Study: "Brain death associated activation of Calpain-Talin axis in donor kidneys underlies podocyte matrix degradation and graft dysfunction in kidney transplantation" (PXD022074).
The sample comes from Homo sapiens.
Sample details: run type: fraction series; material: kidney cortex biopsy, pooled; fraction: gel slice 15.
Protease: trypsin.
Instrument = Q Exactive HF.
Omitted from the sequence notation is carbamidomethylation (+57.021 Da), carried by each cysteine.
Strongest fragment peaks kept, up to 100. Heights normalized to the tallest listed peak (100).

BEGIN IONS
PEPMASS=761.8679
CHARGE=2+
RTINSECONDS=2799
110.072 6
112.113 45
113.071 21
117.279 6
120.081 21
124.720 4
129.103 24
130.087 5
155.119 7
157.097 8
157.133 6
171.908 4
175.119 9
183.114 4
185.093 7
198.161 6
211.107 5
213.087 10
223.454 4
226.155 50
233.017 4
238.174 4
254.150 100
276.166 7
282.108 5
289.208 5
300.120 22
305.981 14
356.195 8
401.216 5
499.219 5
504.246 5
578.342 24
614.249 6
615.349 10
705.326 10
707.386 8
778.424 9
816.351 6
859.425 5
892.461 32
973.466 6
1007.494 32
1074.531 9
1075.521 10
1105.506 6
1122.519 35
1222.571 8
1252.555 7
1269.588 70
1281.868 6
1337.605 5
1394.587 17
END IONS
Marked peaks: nothing assigned
Interpretation: unknown